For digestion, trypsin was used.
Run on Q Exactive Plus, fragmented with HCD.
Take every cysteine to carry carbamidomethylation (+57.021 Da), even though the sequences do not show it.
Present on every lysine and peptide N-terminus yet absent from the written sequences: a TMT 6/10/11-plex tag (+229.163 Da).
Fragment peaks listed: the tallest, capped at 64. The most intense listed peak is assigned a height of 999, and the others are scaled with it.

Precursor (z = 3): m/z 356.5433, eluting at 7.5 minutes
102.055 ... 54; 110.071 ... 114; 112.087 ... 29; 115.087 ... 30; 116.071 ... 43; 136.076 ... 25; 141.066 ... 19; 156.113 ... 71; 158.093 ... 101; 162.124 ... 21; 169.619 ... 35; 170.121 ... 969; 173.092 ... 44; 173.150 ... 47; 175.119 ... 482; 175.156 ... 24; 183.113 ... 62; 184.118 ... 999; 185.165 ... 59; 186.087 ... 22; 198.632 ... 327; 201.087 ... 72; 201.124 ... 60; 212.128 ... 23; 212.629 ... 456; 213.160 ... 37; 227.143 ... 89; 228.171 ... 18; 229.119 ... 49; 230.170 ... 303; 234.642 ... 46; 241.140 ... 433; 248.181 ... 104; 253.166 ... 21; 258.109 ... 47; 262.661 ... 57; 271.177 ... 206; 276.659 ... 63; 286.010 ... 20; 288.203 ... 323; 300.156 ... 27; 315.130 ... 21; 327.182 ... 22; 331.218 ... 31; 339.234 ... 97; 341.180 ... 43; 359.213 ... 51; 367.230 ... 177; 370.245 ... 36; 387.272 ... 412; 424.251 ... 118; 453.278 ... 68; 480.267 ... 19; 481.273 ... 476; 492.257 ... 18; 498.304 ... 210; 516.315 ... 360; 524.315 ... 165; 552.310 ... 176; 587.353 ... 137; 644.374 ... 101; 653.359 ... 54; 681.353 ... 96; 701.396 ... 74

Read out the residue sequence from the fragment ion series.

At charge 3+, a precursor m/z of 356.5433 gives a neutral mass of 1066.608 Da.

In the y series, reading runs from the C-terminus and begins at water plus a proton (19.018):
y1 175.119: +156.101 = R
y2 288.203: +113.084 = L/I
y3 387.272: +99.069 = V
y4 516.315: +129.043 = E
y5 587.353: +71.038 = A
y6 644.374: +57.021 = G
y7 701.396: +57.022 = G
Gap from the last y ion to MH+: 366.22 = H with the terminal +229.16

Reading the b ions from the N-terminus, with a proton (1.007) as the start:
b1 367.230: +366.223 = H with the terminal +229.16
b2 424.251: +57.021 = G
b3 481.273: +57.022 = G
b4 552.310: +71.037 = A
b5 681.353: +129.043 = E
The last b ion falls 368.25 short of MH+ minus water, which corresponds to a gap that this step does not resolve

The peptide comes out as HGGAEVLR, calculated mass 1066.609 Da. The masses do not tell L from I, so that choice is not read from the ladders.

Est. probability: 99%
Peak annotations: E immonium 102.06; H immonium 110.07; R-NH3 immonium 112.09; y1-NH3 158.09; int(AE-CO) 173.09; y1 175.12; b1++ 184.12; int(VL-CO) 185.17; int(GGA) 186.09; int(AE) 201.09; int(EV-CO) 201.12; b2++ 212.63; int(VL) 213.16; int(EV) 229.12; whole tag 230.17; b3++ 241.14; int(GAE) 258.11; y2-NH3 271.18; b4++ 276.66; y2 288.20; int(AEV) 300.16; int(GGAE) 315.13; a1 339.23; b5++ 341.18; b1 367.23; y3-NH3 370.25; y3 387.27; b2 424.25; a3 453.28; b3 481.27; y4-H2O 498.30; y4 516.32; a4 524.32; b4 552.31; y5 587.35; y6 644.37; a5 653.36; b5 681.35; y7 701.40